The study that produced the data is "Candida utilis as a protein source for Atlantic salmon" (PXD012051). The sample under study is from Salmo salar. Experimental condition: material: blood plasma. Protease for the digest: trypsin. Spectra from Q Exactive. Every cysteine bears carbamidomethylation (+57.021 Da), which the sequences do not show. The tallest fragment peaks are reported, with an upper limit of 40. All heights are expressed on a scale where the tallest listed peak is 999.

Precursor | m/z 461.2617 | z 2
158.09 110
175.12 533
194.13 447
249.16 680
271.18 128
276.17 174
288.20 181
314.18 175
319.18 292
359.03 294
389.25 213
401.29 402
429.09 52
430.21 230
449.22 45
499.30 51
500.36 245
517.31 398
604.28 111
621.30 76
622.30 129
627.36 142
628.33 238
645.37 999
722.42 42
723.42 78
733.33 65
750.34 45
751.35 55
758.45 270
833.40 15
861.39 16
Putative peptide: YLQQITR
Conf.: 0.99
Modifications: none
Molecular formula: C41H68N12O12
Calculated mass: 920.5080 Da
Mass error: +1.0 ppm
Observed mass: 920.509 Da
Residues whose order the peaks leave open: none
Interpreted peaks:
645.37	y5
249.16	a2
175.12	y1
517.31	y4
758.45	y6
389.25	y3
314.18	y5-H2O^2
276.17	y2
627.36	y5-H2O
158.09	y1-NH3
499.30	y4-H2O